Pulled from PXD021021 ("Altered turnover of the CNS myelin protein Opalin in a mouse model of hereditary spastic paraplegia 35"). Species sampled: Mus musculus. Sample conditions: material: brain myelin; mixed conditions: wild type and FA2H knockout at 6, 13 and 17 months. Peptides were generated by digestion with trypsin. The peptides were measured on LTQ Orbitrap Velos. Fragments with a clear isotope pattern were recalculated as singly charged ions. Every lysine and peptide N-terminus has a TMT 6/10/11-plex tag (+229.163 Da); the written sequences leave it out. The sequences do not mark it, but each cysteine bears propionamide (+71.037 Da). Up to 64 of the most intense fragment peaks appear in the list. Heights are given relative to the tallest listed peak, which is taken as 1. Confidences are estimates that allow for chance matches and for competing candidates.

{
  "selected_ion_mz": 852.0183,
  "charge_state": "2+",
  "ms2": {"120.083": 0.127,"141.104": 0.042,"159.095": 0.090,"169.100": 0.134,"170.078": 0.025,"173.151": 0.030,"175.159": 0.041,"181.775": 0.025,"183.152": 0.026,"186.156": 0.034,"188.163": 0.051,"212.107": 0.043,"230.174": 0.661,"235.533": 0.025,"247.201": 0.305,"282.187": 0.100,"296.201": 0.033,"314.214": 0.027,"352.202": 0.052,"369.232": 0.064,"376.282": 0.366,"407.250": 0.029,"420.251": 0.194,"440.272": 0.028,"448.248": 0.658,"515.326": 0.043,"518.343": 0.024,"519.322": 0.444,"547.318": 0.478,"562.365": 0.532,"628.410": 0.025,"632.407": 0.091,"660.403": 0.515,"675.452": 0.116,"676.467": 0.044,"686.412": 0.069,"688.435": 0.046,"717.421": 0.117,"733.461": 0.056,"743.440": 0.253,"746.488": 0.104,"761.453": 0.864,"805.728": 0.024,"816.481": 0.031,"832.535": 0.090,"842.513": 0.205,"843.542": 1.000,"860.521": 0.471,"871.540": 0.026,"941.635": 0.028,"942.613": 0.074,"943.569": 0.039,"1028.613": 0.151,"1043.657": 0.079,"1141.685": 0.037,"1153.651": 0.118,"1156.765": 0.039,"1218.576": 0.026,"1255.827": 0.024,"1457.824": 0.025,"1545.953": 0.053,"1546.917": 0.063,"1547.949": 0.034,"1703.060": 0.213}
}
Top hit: W[+31.9898]VITVPAIWK
Certainty: 0.90
Modifications: dioxidation on W1
Molecular formula: C78[13C]8H133N15[15N]2O18
Matched intensity: 81%
Bonds covered: 9 of 9
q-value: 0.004
Precursor neutral mass: 1702.022 Da
Order not shown by the fragments: none
Peak labels: int PA-CO 141.104 | W immonium 159.095 | int PA 169.100 | intact tag 230.174 | int PAI 282.187 | int VIT-H2O 296.201 | int VIT 314.214 | y1 376.282 | a1 420.251 | b1 448.248 | a2 519.322 | b2 547.318 | y2 562.365 | y9(2+) 628.410 | a3 632.407 | b3 660.403 | y3 675.452 | a4 733.461 | b4-H2O 743.440 | y4 746.488 | b4 761.453 | b5-H2O 842.513 | y5 843.542 | b5 860.521 | y6 942.613 | b7 1028.613 | y7 1043.657 | y9 1255.827 | precursor 1703.060